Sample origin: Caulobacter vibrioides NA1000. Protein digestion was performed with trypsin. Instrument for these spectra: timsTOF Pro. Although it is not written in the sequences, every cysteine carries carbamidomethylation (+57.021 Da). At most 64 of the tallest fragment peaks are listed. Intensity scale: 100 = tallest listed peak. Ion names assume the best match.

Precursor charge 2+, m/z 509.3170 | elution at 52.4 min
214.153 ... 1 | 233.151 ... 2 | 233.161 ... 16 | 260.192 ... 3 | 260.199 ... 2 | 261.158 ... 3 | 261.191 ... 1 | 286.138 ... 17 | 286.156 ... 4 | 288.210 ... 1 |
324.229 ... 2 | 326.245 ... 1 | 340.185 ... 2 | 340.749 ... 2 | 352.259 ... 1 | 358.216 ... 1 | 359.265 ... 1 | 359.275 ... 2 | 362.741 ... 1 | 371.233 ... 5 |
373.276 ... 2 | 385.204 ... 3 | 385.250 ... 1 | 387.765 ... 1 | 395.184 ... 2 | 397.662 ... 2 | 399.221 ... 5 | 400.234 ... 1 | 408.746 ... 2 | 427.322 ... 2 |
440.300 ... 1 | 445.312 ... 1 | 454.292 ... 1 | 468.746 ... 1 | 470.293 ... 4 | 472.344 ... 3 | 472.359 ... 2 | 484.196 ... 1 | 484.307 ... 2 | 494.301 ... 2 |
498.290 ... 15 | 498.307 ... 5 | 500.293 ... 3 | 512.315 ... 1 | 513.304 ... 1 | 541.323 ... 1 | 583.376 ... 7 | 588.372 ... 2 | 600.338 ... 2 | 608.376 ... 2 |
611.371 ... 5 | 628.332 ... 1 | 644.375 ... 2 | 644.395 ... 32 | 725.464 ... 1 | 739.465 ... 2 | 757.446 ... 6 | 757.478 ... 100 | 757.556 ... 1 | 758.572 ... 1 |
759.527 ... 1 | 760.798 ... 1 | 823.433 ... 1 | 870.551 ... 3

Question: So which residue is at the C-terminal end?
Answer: That is lysine (K).

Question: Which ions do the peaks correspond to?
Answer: 260.199 = y2, 359.265 = y3, 472.344 = y4, 644.395 = y6, 757.478 = y7, 870.551 = y8, 261.158 = b2, 739.465 = y7-H2O, 233.161 = a2, 286.138 = internal-LGD, 326.245 = internal-IVL, 385.204 = internal-GDIV, 399.221 = internal-ILGD

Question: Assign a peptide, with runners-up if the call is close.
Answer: FILGDIVLK
Estimated confidence: 0.98

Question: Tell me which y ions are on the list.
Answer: y2, y3, y4, y6, y7 and y8.

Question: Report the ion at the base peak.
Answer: The signal at m/z 757.478 corresponds to y7, namely the last 7 residues (LGDIVLK), charge 1+.

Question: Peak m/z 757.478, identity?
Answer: Peak at m/z 757.478, assigned y7: the last 7 residues (LGDIVLK), charge 1+.